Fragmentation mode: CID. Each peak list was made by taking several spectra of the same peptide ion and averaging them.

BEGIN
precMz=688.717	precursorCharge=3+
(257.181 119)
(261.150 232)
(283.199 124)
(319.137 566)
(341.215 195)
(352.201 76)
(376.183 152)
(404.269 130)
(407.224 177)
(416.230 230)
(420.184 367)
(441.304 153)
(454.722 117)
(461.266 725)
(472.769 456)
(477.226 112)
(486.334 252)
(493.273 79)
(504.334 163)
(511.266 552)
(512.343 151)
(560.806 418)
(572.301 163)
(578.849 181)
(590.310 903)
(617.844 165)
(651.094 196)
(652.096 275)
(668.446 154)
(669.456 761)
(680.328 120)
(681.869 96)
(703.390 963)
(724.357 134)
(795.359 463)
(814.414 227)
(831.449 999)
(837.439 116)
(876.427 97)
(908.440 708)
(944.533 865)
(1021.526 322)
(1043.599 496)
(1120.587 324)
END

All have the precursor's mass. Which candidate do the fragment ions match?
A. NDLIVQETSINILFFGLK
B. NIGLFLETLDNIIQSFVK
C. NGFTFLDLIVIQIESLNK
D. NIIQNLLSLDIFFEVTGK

Option C, NGFTFLDLIVIQIESLNK. Ion types: b and y; matched: 0 for A, 0 for B, 18 for C and 1 for D.

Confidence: 99%
Fragment matches:
mz,ion
261.150,y2
461.266,y4
590.310,y5
703.390,y6
352.201,y6++
831.449,y7
416.230,y7++
944.533,y8
472.769,y8++
1043.599,y9
578.849,y10++
319.137,b3
420.184,b4
680.328,b6
795.359,b7
908.440,b8
1021.526,b9
1120.587,b10
572.301,y5-H2O
814.414,y7-NH3
407.224,y7-H2O++
341.215,internal VIQ
376.183,internal FLD
477.226,internal TFLD